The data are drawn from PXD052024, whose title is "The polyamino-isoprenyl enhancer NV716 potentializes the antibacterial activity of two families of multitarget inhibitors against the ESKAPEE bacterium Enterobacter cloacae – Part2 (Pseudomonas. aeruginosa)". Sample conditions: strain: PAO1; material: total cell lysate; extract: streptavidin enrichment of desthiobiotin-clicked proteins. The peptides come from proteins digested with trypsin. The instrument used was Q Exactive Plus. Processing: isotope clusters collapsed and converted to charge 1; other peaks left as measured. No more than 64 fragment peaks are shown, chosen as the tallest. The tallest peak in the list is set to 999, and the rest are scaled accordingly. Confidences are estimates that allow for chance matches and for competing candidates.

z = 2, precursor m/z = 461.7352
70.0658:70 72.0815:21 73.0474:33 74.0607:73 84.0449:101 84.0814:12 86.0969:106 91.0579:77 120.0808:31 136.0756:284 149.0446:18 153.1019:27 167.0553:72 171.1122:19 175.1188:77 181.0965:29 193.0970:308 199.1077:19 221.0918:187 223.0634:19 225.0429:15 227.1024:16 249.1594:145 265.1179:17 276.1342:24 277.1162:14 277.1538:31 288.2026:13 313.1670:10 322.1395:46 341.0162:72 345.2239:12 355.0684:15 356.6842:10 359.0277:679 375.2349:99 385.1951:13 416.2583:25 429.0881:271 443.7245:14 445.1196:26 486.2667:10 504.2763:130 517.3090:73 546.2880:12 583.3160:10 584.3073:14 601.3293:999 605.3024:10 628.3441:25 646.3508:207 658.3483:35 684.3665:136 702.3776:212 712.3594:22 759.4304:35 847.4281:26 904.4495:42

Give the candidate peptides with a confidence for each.
GYTPESIR 0.99

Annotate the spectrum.
imm. P 70.0658, imm. T 74.0607, imm. E-H2O 84.0449, imm. L/I 86.0969, imm. Y 136.0756, internal TP-CO 171.1122, y1 175.1188, internal TP-H2O 181.0965, a2 193.0970, internal TP 199.1077, b2 221.0918, internal PE 227.1024, internal YT 265.1179, y2 288.2026, b3 322.1395, y3 375.2349, y4-H2O 486.2667, y4 504.2763, y5-H2O 583.3160, y5-NH3 584.3073, y5 601.3293, y6-H2O 684.3665, y6 702.3776, y7-H2O 847.4281

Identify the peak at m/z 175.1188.
m/z: 175.1188 | Ion: y1 | Description: the last residue (R), charge 1+

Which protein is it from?
Glutamine--tRNA ligase (glnS, Q9I2U8), residues 302 to 309.